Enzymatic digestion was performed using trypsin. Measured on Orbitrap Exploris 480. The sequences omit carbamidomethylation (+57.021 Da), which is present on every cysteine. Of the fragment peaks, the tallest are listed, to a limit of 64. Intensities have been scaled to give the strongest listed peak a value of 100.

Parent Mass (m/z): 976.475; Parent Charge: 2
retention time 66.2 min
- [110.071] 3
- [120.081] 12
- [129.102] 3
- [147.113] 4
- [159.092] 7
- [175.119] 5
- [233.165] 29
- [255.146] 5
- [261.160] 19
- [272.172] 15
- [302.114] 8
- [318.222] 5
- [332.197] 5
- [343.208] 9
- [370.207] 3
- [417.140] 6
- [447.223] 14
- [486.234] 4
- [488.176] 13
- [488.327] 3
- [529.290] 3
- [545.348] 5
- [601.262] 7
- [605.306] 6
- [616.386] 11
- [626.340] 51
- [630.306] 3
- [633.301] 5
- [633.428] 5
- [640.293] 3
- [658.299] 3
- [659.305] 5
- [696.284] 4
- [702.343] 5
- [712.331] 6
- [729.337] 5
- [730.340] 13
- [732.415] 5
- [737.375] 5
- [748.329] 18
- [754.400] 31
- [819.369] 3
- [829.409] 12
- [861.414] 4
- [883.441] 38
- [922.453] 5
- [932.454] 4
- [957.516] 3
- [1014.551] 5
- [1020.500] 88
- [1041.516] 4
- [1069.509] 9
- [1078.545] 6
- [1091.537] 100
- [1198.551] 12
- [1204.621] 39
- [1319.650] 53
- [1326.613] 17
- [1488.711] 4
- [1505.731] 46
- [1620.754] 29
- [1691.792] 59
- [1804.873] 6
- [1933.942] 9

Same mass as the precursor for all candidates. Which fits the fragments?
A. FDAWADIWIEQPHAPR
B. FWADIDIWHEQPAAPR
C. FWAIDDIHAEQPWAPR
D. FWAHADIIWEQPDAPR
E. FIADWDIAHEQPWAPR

The answer is E, FIADWDIAHEQPWAPR. Matched b and y fragment ions: 5 for A, 10 for B, 18 for C, 4 for D and 26 for E.

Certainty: 99%
Peaks accounted for:
m/z 110.07: H immonium
m/z 120.08: F immonium
m/z 159.09: W immonium
m/z 175.12: y1
m/z 233.17: a2
m/z 255.15: y2-NH3
m/z 261.16: b2
m/z 272.17: y2
m/z 302.11: DW internal
m/z 332.20: b3
m/z 343.21: y3
m/z 417.14: DWD internal
m/z 447.22: b4
m/z 486.23: IADW internal
m/z 488.18: ADWD internal
m/z 529.29: y4
m/z 605.31: a5
m/z 626.34: y5
m/z 633.30: b5
m/z 712.33: b12++
m/z 737.38: y6-NH3
m/z 748.33: b6
m/z 754.40: y6
m/z 861.41: b7
m/z 883.44: y7
m/z 932.45: b8
m/z 1020.50: y8
m/z 1041.52: a9
m/z 1069.51: b9
m/z 1091.54: y9
m/z 1198.55: b10
m/z 1204.62: y10
m/z 1319.65: y11
m/z 1326.61: b11
m/z 1488.71: y12-NH3
m/z 1505.73: y12
m/z 1620.75: y13
m/z 1691.79: y14
m/z 1804.87: y15